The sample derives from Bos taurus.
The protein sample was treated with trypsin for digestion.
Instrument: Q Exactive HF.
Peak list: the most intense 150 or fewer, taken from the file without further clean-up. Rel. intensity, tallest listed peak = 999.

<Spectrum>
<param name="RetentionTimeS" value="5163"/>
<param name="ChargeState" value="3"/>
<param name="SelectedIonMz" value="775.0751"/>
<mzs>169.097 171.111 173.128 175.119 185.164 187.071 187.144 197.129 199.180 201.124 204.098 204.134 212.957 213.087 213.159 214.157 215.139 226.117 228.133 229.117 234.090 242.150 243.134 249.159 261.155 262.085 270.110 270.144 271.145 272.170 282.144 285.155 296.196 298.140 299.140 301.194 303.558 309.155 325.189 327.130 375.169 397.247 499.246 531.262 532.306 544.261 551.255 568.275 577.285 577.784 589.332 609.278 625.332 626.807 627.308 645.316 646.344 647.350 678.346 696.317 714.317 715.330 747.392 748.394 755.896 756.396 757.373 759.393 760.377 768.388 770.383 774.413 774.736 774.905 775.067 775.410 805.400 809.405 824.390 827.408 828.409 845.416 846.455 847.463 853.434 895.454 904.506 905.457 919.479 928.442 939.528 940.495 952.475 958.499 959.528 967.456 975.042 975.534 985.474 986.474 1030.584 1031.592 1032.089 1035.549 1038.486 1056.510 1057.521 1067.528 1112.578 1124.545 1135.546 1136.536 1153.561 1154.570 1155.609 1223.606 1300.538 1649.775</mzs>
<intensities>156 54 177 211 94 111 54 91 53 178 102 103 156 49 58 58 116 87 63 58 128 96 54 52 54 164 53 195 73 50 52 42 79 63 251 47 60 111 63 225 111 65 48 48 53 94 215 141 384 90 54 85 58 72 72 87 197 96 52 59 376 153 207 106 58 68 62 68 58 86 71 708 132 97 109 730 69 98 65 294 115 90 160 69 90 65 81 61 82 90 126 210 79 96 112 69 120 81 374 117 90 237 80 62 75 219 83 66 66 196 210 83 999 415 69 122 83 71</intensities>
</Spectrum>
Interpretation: LSLTLDDSLLVPAGTLYGW[Trp->Kynurenin]ER
P(correct): 0.85
Competing matches: another sequence or form (confidence 0.15)
Matched intensity: 37%
Protein match: 3-hydroxyanthranilate 3,4-dioxygenase (HAAO, Q0VCA8)
Protein's organism: Bos taurus
Observed mass: 2322.203 Da
Labelled peaks: 1153.561 (y10), 1154.570 (y10 isotope), 577.285 (y10 2+), 714.317 (y5), 985.474 (y8), 827.408 (y6), 1056.510 (y9), 551.255 (y4), 175.119 (y1), 1135.546 (y10-H2O), 940.495 (b9-H2O), 201.124 (b2), 173.128 (a2), 568.275 (y10-H2O 2+), 986.474 (y8 isotope), 828.409 (y6 isotope), 809.405 (y6-H2O), 958.499 (b9), 577.784 (y10 2+ isotope), 845.416 (b8), 928.442 (y7), 226.117 (int. PAG), 1057.521 (y9 isotope), 296.196 (b3-H2O), 1038.486 (y9-H2O), 967.456 (y8-H2O), 397.247 (b4-H2O), 325.189 (int. VPAG), 696.317 (y5-H2O)